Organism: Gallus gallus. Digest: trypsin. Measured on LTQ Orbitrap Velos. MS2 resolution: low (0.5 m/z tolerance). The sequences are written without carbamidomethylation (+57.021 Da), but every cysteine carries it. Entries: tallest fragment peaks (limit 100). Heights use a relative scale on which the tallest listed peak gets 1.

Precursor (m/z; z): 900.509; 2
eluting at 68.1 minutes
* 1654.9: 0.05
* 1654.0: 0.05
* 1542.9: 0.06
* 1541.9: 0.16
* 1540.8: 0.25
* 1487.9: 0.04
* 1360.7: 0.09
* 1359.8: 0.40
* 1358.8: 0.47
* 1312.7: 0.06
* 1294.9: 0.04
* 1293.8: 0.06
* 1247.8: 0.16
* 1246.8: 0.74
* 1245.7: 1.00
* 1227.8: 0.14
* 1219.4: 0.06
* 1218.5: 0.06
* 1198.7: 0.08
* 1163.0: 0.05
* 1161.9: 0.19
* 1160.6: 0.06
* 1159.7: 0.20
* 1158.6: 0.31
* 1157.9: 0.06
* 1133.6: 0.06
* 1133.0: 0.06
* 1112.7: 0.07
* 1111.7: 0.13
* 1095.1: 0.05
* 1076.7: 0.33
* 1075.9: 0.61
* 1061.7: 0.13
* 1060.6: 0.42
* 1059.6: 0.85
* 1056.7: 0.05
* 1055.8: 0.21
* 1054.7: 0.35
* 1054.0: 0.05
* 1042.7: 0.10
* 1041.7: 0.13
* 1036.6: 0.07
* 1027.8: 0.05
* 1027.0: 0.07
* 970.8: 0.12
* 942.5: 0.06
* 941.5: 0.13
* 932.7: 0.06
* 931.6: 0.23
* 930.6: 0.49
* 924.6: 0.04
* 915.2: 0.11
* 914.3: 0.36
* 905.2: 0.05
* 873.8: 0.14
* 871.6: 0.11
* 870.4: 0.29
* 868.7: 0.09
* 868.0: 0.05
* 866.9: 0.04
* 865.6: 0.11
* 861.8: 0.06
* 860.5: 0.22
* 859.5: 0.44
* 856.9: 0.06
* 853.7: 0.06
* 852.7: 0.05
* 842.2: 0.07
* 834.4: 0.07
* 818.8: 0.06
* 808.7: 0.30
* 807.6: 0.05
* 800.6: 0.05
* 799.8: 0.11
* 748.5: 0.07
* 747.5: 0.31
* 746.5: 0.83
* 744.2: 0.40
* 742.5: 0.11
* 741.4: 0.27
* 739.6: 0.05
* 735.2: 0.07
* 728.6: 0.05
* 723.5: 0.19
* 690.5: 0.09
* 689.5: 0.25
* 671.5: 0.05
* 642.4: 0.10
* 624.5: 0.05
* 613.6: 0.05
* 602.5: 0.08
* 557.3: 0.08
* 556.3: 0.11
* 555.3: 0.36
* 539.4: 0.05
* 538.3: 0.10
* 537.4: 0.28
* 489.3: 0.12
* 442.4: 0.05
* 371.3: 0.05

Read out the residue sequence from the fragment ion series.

Given a precursor m/z of 900.509 and a charge of 2+, the neutral mass equals 1799.003 Da.

The y ladder begins at 19.018 (water plus a proton) and is read from the C-terminus:
y(n) 489.3: +470.3 = a gap, left open
y(n) 602.5: +113.2 = L/I
y(n) 689.5: +87.0 = S
y(n) 746.5: +57.0 = G
y(n) 859.5: +113.0 = L/I
y(n) 930.6: +71.1 = A
y(n) 1059.6: +129.0 = E
y(n) 1158.6: +99.0 = V
y(n) 1245.7: +87.1 = S
y(n) 1358.8: +113.1 = L/I
Delta mass, final y ion to intact peptide (MH+): 441.2 = a gap, left open

In the b series, reading runs from the N-terminus and begins at a proton (1.007):
b(n) 442.4: +441.4 = a gap, left open
b(n) 555.3: +112.9 = L/I
b(n) 642.4: +87.1 = S
b(n) 741.4: +99.0 = V
b(n) 870.4: +129.0 = E
b(n) 941.5: +71.1 = A
b(n) 1054.7: +113.2 = L/I
b(n) 1111.7: +57.0 = G
b(n) 1198.7: +87.0 = S
b(n) 1540.8: +342.1 = possibly R + W
b(n) 1654.0: +113.2 = L/I
Spacing between the final b ion and MH+ minus water: 128.0 = K/Q

From b 1540.8, y 489.3 and the neutral mass: 229.1 = possibly D + N, or K/Q + T

These steps get as far as [441.4]LSVEALGSL[229.1]L(K/Q), leaving the gaps open. Each L may be isoleucine.

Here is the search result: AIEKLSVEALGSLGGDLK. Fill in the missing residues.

441.4 Da is AIEK, whose residues add up to 441.259.
229.1 Da is GGD, whose residues add up to 229.070.
The whole peptide comes to 1799.004 Da, against 1799.003 measured.

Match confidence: 0.99
Fragment assignments: 442.4 [b4]; 489.3 [y5]; 537.4 [b5-H2O]; 555.3 [b5]; 556.3 [b5 iso1]; 602.5 [y6]; 624.5 [b6-H2O]; 642.4 [b6]; 689.5 [y7]; 690.5 [y7 iso1]; 723.5 [b7-H2O]; 741.4 [b7]; 742.5 [b7 iso1]; 744.2 [y15++]; 746.5 [y8]; 747.5 [y8 iso1]; 808.7 [y16++]; 852.7 [b8-H2O]; 853.7 [b8-NH3]; 859.5 [y9]; 860.5 [y9 iso1]; 870.4 [b8]; 871.6 [b8 iso1]; 924.6 [b9-NH3]; 930.6 [y10]; 931.6 [y10 iso1]; 941.5 [b9]; 942.5 [b9 iso1]; 1036.6 [b10-H2O]; 1041.7 [y11-H2O]; 1042.7 [y11-H2O iso1]; 1054.7 [b10]; 1055.8 [b10 iso1]; 1059.6 [y11]; 1060.6 [y11 iso1]; 1111.7 [b11]; 1112.7 [b11 iso1]; 1158.6 [y12]; 1159.7 [y12 iso1]; 1198.7 [b12]; 1245.7 [y13]; 1246.8 [y13 iso1]; 1293.8 [b13-H2O]; 1294.9 [b13-H2O iso1]; 1358.8 [y14]; 1359.8 [y14 iso1]; 1540.8 [b16]; 1541.9 [b16 iso1]; 1654.0 [b17]; 1654.9 [b17 iso1]